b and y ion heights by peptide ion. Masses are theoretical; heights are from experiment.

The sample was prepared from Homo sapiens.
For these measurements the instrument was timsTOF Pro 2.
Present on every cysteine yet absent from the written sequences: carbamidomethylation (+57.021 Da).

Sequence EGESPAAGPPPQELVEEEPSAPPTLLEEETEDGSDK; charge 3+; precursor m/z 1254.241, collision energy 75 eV
[187.071,61] (b2),
[262.140,38] (y2),
[316.114,49] (b3),
[349.172,29] (y3),
[403.146,58] (b4),
[406.193,46] (y4),
[500.199,39] (b5),
[505.201,41] (y9²⁺),
[571.236,39] (b6),
[626.265,40] (y11²⁺),
[642.273,47] (b7),
[650.263,28] (y6),
[699.294,100] (b8),
[751.310,45] (y7),
[781.857,30] (y14²⁺),
[796.347,47] (b9),
[830.383,91] (y15²⁺),
[865.902,72] (y16²⁺),
[880.353,43] (y8),
[893.400,39] (b10),
[957.944,39] (y18²⁺),
[1009.396,17] (y9),
[1022.466,36] (y19²⁺),
[1086.987,32] (y20²⁺),
[1118.511,23] (b12),
[1138.438,66] (y10),
[1151.508,15] (y21²⁺),
[1247.554,30] (b13),
[1251.522,26] (y11),
[1360.638,26] (b14),
[1364.606,31] (y12),
[1459.706,48] (b15),
[1531.714,22] (y28²⁺),
[1560.225,22] (y29²⁺),
[1562.707,12] (y14),
[1588.749,38] (b16),
[1659.760,32] (y15),
[1717.792,26] (b17),
[1730.797,22] (y16),
[1817.829,7] (y17),
[1846.834,32] (b18),
[1914.881,7] (y18)

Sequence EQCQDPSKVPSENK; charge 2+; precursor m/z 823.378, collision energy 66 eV
[258.108,17] (b2),
[261.156,6] (y2),
[390.198,17] (y3),
[418.139,11] (b3),
[477.230,13] (y4),
[546.198,8] (b4),
[574.283,100] (y5),
[661.225,10] (b5),
[673.352,21] (y6),
[758.277,9] (b6),
[801.446,12] (y7),
[845.309,11] (b7),
[888.479,13] (y8),
[973.404,7] (b8),
[985.531,22] (y9),
[1072.473,22] (b9),
[1100.558,6] (y10),
[1228.617,14] (y11),
[1256.558,5] (b11),
[1385.600,24] (b12),
[1388.647,7] (y12)

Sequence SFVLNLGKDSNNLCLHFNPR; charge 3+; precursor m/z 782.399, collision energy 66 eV
[175.119,60] (y1),
[235.108,39] (b2),
[267.145,61] (y4²⁺),
[272.172,61] (y2),
[334.176,100] (b3),
[335.675,15] (y5²⁺),
[386.215,47] (y3),
[447.260,34] (b4),
[472.232,45] (y7²⁺),
[528.774,35] (y8²⁺),
[533.283,61] (y4),
[561.303,53] (b5),
[670.342,95] (y5),
[674.387,42] (b6),
[686.333,49] (y11²⁺),
[743.846,31] (y12²⁺),
[781.885,56] (b14²⁺),
[783.426,38] (y6),
[807.894,42] (y13²⁺),
[836.405,44] (y14²⁺),
[892.947,39] (y15²⁺),
[943.457,39] (y7),
[949.968,37] (y16²⁺),
[1006.510,47] (y17²⁺),
[1037.512,37] (b18²⁺),
[1056.044,37] (y18²⁺),
[1056.541,36] (y8),
[1170.584,25] (y9),
[1175.605,13] (b11),
[1284.627,13] (y10),
[1289.648,32] (b12),
[1371.659,14] (y11),
[1486.686,6] (y12)

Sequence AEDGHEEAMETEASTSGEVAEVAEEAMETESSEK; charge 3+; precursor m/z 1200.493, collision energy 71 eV
[276.155,65] (y2),
[316.114,42] (b3),
[363.187,78] (y3),
[373.135,44] (b4),
[450.219,53] (y4),
[510.194,34] (b5),
[550.203,100] (b10²⁺),
[579.262,42] (y5),
[600.727,27] (b11²⁺),
[635.261,45] (y11²⁺),
[639.237,63] (b6),
[665.249,65] (b12²⁺),
[680.310,66] (y6),
[700.767,89] (b13²⁺),
[744.283,39] (b14²⁺),
[768.279,45] (b7),
[784.835,29] (y14²⁺),
[809.352,55] (y7),
[838.323,42] (b16²⁺),
[839.317,36] (b8),
[869.888,41] (y16²⁺),
[931.355,51] (b18²⁺),
[940.393,48] (y8),
[962.920,25] (y18²⁺),
[970.357,40] (b9),
[980.889,35] (b19²⁺),
[1006.436,53] (y19²⁺),
[1011.430,61] (y9),
[1016.408,41] (b20²⁺),
[1080.929,37] (b21²⁺),
[1099.400,22] (b10),
[1130.463,33] (b22²⁺),
[1135.995,38] (y22²⁺),
[1140.473,47] (y10),
[1165.982,40] (b23²⁺),
[1200.447,45] (b11),
[1200.516,34] (y23²⁺),
[1230.503,37] (b24²⁺),
[1251.040,26] (y24²⁺),
[1269.515,27] (y11),
[1295.025,41] (b25²⁺),
[1315.561,25] (y25²⁺),
[1329.490,24] (b12),
[1330.543,25] (b26²⁺),
[1340.552,30] (y12),
[1396.063,25] (b27²⁺),
[1400.527,56] (b13),
[1439.621,48] (y13),
[1487.559,11] (b14),
[1511.108,51] (b29²⁺),
[1568.663,15] (y14),
[1575.630,44] (b30²⁺),
[1588.607,5] (b15),
[1619.146,40] (b31²⁺),
[1639.700,15] (y15),
[1642.682,19] (y31²⁺),
[1662.662,7] (b32²⁺),
[1675.639,25] (b16),
[1738.769,25] (y16),
[1861.703,24] (b18),
[1867.811,11] (y17),
[1924.833,22] (y18),
[1960.771,13] (b19)

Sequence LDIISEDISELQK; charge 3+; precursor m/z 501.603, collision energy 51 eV
[229.118,47] (b2),
[259.153,20] (y4²⁺),
[342.202,25] (b3),
[388.255,35] (y3),
[455.286,31] (b4),
[517.298,35] (y4),
[604.330,100] (y5),
[832.441,21] (y7),
[1048.516,28] (y9)

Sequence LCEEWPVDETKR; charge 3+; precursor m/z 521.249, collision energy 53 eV
[175.119,46] (y1),
[274.122,23] (b2),
[303.214,42] (y2),
[403.165,74] (b3),
[404.262,74] (y3),
[532.207,24] (b4),
[533.304,38] (y4),
[580.291,24] (y9²⁺),
[648.331,100] (y5),
[718.286,24] (b5),
[747.400,31] (y6),
[844.452,100] (y7),
[1030.532,18] (y8),
[1159.574,16] (y9)

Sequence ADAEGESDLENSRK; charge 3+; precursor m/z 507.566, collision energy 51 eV
[187.071,51] (b2),
[258.108,47] (b3),
[303.214,18] (y2),
[390.246,50] (y3),
[444.173,24] (b5),
[504.289,63] (y4),
[539.262,35] (y9²⁺),
[567.773,23] (y10²⁺),
[633.331,100] (y5),
[746.416,66] (y6),
[861.442,44] (y7),
[948.474,85] (y8),
[1077.517,9] (y9),
[1134.539,19] (y10),
[1263.581,18] (y11)

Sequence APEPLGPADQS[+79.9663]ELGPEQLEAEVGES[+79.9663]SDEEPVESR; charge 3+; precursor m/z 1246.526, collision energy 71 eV
[262.151,30] (y2),
[298.140,22] (b3),
[391.194,23] (y3),
[490.262,11] (y4),
[508.277,32] (b5),
[565.298,19] (b6),
[587.315,100] (y5),
[662.351,8] (b7),
[716.357,23] (y6),
[733.388,19] (b8),
[845.400,9] (y7),
[848.415,6] (b9),
[960.427,20] (y8),
[976.473,19] (b10),
[1233.531,15] (y22²⁺),
[1720.719,12] (y31²⁺)

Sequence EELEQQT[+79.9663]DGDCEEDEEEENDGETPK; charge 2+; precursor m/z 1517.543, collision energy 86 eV
[244.166,76] (y2),
[259.092,68] (b2),
[345.213,60] (y3),
[474.256,90] (y4),
[501.219,32] (b4),
[531.277,84] (y5),
[629.278,83] (b5),
[646.304,46] (y6),
[757.336,95] (b6),
[760.347,32] (y7),
[889.390,100] (y8),
[1018.432,41] (y9),
[1053.377,87] (b8),
[1276.518,100] (y11),
[1391.544,78] (y12),
[1520.587,32] (y13),
[1924.687,14] (y16),
[1981.709,49] (y17)

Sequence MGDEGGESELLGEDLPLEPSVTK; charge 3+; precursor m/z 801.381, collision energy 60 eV
[434.261,86] (y4),
[490.160,100] (b5),
[531.314,72] (y5),
[660.356,30] (y6),
[676.224,57] (b7),
[870.493,49] (y8),
[983.577,48] (y9),
[1005.383,58] (b10)

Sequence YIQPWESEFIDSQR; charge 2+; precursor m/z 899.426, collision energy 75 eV
[277.155,48] (b2),
[303.178,21] (y2),
[390.210,38] (y3),
[405.213,21] (b3),
[502.266,17] (b4),
[505.237,65] (y4),
[618.321,28] (y5),
[688.345,11] (b5),
[765.389,21] (y6),
[817.388,11] (b6),
[894.432,9] (y7),
[904.420,13] (b7),
[981.464,36] (y8),
[1110.506,23] (y9),
[1296.585,3] (y10),
[1393.638,100] (y11),
[1521.697,16] (y12),
[1634.781,10] (y13)

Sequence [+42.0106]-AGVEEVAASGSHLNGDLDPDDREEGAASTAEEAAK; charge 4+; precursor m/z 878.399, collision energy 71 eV
[218.150,34] (y2),
[270.145,65] (b3),
[289.187,52] (y3),
[399.187,46] (b4),
[418.230,21] (y4),
[528.230,34] (b5),
[569.262,33] (b12²⁺),
[618.309,21] (y6),
[627.298,25] (b6),
[698.336,18] (b7),
[710.339,14] (y14²⁺),
[711.336,25] (b15²⁺),
[719.357,34] (y7),
[767.853,100] (y15²⁺),
[806.389,29] (y8),
[825.366,56] (y16²⁺),
[873.892,37] (y17²⁺),
[987.948,39] (y19²⁺),
[1045.461,37] (y20²⁺),
[1073.972,53] (y21²⁺),
[1130.994,39] (y22²⁺),
[1187.536,34] (y23²⁺),
[1371.608,17] (y27²⁺)

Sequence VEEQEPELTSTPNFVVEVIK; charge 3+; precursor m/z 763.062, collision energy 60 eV
[229.118,54] (b2),
[260.197,35] (y2),
[358.161,59] (b3),
[359.265,21] (y3),
[474.282,40] (y8²⁺),
[486.219,52] (b4),
[488.308,52] (y4),
[522.808,100] (y9²⁺),
[573.332,33] (y10²⁺),
[587.376,53] (y5),
[615.262,79] (b5),
[686.445,27] (y6),
[712.315,17] (b6),
[788.435,34] (y14²⁺),
[833.513,50] (y7),
[841.357,47] (b7),
[947.556,31] (y8),
[954.441,23] (b8),
[1044.609,77] (y9),
[1055.489,29] (b9),
[1145.656,15] (y10),
[1232.688,17] (y11),
[1243.569,27] (b11),
[1333.736,9] (y12),
[1446.820,8] (y13),
[1575.863,14] (y14),
[1601.733,10] (b14)